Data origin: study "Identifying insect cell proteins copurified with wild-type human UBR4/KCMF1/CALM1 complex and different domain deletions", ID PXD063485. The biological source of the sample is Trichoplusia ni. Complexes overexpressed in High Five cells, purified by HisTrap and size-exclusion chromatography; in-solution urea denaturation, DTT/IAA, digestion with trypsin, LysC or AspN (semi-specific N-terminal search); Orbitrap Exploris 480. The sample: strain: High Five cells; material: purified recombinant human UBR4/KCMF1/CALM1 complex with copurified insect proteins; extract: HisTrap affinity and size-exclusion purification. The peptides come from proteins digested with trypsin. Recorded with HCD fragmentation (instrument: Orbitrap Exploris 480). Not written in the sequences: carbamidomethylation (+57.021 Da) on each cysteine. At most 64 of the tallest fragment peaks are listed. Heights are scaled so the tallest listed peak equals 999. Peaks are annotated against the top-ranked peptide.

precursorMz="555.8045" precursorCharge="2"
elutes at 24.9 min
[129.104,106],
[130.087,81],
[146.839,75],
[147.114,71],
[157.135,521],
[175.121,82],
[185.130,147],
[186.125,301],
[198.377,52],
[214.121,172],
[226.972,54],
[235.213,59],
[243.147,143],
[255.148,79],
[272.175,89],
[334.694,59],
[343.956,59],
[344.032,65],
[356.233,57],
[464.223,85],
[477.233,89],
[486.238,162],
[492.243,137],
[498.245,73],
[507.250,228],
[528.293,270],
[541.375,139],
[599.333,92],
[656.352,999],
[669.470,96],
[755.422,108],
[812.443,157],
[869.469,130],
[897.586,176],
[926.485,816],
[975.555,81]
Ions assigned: 175.12 (y1 +R) | 272.18 (y2 +P) | 528.29 (y6) | 599.33 (y7 +A) | 656.35 (y8 +G) | 755.42 (y9 +V) | 812.44 (y10 +G) | 869.47 (y11 +G) | 926.49 (y12 +G) | 185.13 (b2 +AL) | 255.15 (y2-NH3) | 157.14 (a2) | 214.12 (int(GGV))
Candidates, best first:
1. ALGGGVGAGAGAPR: 99%
Mods: none
Monoisotopic mass: 1109.5942 Da
Error: +0.3 ppm
Backbone bonds with an ion: 9 of 13
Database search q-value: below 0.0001
From protein: Trithorax group protein osa (LOC113499557, A0A7E5W5B5)
Taxon: Trichoplusia ni
Neutral mass: 1109.594 Da